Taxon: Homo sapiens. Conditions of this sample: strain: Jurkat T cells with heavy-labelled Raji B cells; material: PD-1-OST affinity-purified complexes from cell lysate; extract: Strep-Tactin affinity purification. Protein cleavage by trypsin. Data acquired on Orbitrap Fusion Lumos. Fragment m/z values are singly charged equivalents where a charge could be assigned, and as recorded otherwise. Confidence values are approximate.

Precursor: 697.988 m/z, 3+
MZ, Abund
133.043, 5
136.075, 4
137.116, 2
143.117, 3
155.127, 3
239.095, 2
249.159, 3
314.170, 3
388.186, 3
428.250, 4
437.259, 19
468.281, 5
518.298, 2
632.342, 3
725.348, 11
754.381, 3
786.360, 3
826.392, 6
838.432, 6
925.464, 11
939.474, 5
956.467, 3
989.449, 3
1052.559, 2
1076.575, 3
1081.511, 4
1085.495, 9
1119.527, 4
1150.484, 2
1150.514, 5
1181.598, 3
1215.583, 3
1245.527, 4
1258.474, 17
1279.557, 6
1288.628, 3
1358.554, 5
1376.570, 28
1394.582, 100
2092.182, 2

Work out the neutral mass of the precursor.
2090.942 Da, where the mass equals 3 times (m/z − 1.00728).

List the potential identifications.
#1 QYLINSQC[Carbamidomethyl]C[Carbamidomethyl]SLC[Carbamidomethyl]QPGQK[Label:13C(6)15N(2)] - 0.99

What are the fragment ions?
imm. C(cam) 133.043; imm. Y 136.075; y1-H2O 137.116; y1 155.127; b3-NH3 388.186; internal-LINS 428.250; y4 437.259; b4 518.298; b5 632.342; y6 725.348; y7 838.432; y8 925.464; b8-H2O 989.449; y9 1085.495; y10 1245.527